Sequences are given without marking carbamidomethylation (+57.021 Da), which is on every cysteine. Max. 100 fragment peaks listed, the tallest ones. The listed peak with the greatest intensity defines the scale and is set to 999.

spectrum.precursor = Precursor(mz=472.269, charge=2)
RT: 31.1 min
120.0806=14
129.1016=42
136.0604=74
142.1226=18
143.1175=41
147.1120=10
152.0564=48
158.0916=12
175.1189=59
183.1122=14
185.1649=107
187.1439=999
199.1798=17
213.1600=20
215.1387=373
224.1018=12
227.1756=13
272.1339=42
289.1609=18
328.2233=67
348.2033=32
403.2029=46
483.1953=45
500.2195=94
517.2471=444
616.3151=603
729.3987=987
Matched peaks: {"158.0916": "y1-NH3", "175.1189": "y1", "185.1649": "int(LV-CO)", "187.1439": "a2", "199.1798": "int(LL-CO)", "213.1600": "int(LV)", "215.1387": "b2", "227.1756": "int(LL)", "272.1339": "y2-NH3", "289.1609": "y2", "328.2233": "b3", "403.2029": "y3", "500.2195": "y4-NH3", "517.2471": "y4", "616.3151": "y5", "729.3987": "y6"}
Putative IDs:
#1 TLLVNNNR	99%
Modified residues: none
Bond coverage: 6 of 7
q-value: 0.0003
Organism: Homo sapiens
Stretches of unproven order: T1-L2

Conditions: The biological material was derived from Homo sapiens. Enzyme used for proteolysis: trypsin. Recorded on Q Exactive Plus.